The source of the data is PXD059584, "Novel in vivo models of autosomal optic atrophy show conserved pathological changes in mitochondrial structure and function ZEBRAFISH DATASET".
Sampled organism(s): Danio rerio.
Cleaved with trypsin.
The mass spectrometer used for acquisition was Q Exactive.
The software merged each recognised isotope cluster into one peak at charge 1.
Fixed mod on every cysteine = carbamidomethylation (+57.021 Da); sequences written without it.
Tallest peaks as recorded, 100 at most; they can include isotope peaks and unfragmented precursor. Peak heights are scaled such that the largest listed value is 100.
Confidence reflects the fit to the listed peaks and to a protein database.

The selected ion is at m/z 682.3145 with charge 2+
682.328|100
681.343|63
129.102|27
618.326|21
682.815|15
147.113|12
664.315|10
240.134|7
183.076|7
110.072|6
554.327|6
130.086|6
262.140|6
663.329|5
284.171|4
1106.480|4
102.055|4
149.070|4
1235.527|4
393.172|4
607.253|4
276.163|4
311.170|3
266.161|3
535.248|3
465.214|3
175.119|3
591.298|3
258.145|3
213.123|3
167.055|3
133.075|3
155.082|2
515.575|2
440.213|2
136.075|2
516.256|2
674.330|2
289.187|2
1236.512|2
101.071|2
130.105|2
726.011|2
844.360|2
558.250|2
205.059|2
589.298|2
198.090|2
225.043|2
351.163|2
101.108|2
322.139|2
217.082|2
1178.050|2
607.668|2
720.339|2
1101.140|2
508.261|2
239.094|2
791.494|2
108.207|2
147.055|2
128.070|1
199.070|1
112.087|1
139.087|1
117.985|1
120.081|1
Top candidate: KEEQELSEEDK
Confidence in the match: 99%
PTMs: none | Error: -0.5 ppm | Intensity explained: 20% | Cleavages seen: 6 of 10 | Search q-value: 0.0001 | Protein's organism: Danio rerio
Annotated peaks: 129.102 -> y1-H2O; 147.113 -> y1; 240.134 -> b2-H2O; 130.086 -> y1-NH3; 262.140 -> y2; 1106.480 -> y9; 102.055 -> imm E; 1235.527 -> y10; 607.253 -> y5; 258.145 -> b2; 101.071 -> imm Q; 130.105 -> y1-H2O isotope; 101.108 -> a1; 720.339 -> y6